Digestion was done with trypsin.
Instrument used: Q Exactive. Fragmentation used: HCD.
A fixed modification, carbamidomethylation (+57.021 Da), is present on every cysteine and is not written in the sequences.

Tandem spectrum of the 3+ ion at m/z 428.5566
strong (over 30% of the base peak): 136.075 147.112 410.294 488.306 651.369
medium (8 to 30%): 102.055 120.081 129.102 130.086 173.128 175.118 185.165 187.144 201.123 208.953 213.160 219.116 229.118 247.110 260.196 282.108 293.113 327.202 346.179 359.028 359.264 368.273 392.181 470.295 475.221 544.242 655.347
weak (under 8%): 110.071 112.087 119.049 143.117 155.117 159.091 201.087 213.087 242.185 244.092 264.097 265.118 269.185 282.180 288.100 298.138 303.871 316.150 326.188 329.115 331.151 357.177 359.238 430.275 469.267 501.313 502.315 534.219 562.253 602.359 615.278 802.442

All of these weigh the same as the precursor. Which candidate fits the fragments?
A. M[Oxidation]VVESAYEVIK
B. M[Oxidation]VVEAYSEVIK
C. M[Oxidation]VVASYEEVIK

Choose A, M[Oxidation]VVESAYEVIK. Count the b and y ions that match: 10 for A, 7 for B and 6 for C.

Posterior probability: 0.99
Annotation: Imm-Y at 136.075 | y4 at 488.306 | y5 at 651.369 | y1 at 147.112 | b3 at 346.179 | int. YE at 293.113 | y2 at 260.196 | y1-H2O at 129.102 | b2 at 247.110 | int. YEV at 392.181 | a2 at 219.116 | int. VI-CO at 185.165 | int. VI at 213.160 | Imm-E at 102.055 | y3 at 359.264 | y1-NH3 at 130.086 | b5-H2O at 544.242 | int. VE-CO at 201.123 | int. VE at 229.118 | b4 at 475.221 | y4-H2O at 470.295 | int. YE-CO at 265.118 | b5 at 562.253 | y5^2 at 326.188 | b6-H2O at 615.278 | int. VES at 316.150 | y2-H2O at 242.185 | int. VES-H2O at 298.138 | b3-CH4SO at 282.180